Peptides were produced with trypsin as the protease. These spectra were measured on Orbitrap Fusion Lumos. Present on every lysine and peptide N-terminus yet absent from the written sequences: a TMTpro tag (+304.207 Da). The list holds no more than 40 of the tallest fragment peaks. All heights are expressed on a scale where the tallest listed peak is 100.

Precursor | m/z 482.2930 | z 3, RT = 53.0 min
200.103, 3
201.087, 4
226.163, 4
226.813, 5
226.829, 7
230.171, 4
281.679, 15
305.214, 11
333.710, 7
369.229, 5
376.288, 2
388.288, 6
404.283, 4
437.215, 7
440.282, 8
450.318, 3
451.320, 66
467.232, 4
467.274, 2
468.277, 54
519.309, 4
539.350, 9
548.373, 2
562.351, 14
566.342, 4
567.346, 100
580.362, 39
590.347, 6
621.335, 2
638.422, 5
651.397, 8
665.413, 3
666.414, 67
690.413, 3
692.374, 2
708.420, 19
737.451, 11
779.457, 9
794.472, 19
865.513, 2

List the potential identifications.
YVVAGAEK 0.99

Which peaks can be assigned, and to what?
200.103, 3 [internal-AGA]
201.087, 4 [internal-AE]
226.163, 4 [y1^2]
226.813, 5 [none]
226.829, 7 [none]
230.171, 4 [none]
281.679, 15 [y2-18^2]
305.214, 11 [tag ion]
333.710, 7 [none]
369.229, 5 [none]
376.288, 2 [none]
388.288, 6 [none]
404.283, 4 [none]
437.215, 7 [none]
440.282, 8 [a1]
450.318, 3 [none]
451.320, 66 [y1]
467.232, 4 [none]
467.274, 2 [none]
468.277, 54 [b1]
519.309, 4 [none]
539.350, 9 [a2]
548.373, 2 [none]
562.351, 14 [y2-18]
566.342, 4 [none]
567.346, 100 [b2]
580.362, 39 [y2]
590.347, 6 [none]
621.335, 2 [none]
638.422, 5 [a3]
651.397, 8 [y3]
665.413, 3 [none]
666.414, 67 [b3]
690.413, 3 [y4-18]
692.374, 2 [none]
708.420, 19 [y4]
737.451, 11 [b4]
779.457, 9 [y5]
794.472, 19 [b5]
865.513, 2 [b6]

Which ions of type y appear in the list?
y1, y2, y3, y4 and y5.

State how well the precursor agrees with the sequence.
The calculated value is m/z 482.2934, and the resulting error is -0.8 ppm.

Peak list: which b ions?
b1, b2, b3, b4, b5 and b6.